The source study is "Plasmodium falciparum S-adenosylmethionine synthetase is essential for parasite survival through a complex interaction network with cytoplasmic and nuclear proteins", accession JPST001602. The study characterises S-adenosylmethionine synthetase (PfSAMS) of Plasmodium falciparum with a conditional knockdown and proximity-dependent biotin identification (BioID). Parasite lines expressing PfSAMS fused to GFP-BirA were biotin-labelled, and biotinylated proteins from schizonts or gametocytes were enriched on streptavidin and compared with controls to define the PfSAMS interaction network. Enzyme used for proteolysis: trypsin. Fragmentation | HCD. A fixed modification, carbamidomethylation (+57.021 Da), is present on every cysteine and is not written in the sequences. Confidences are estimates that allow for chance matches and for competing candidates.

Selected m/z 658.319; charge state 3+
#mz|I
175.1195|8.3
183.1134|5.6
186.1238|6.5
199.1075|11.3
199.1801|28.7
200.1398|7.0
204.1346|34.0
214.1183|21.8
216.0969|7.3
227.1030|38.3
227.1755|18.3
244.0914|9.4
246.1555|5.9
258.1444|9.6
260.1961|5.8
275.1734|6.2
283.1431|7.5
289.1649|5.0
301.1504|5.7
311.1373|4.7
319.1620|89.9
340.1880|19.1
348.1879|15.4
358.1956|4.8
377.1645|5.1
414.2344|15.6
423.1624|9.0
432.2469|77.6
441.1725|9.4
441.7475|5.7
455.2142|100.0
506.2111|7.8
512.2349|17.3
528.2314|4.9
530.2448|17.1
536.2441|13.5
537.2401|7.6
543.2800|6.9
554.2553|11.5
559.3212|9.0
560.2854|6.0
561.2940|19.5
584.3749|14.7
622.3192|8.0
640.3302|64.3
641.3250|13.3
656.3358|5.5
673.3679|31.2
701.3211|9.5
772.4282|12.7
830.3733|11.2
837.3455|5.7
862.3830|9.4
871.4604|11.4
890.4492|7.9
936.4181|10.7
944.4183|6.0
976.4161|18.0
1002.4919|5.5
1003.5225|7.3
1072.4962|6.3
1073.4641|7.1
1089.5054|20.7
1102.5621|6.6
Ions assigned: [(275.1734, "y2"), (559.3212, "y5"), (673.3679, "y6"), (772.4282, "y7"), (441.1725, "b4"), (554.2553, "b5"), (701.3211, "b6"), (830.3733, "b7"), (944.4183, "b8"), (1073.4641, "b9"), (537.2401, "b9²⁺"), (258.1444, "y2-NH3"), (656.3358, "y6-NH3"), (423.1624, "b4-H2O"), (536.2441, "b5-H2O"), (528.2314, "b9-H2O²⁺")]
Candidate peptides: {"DSHTIFENEQVNGNIQK": "99%"}
Cleavages seen: 10 of 16; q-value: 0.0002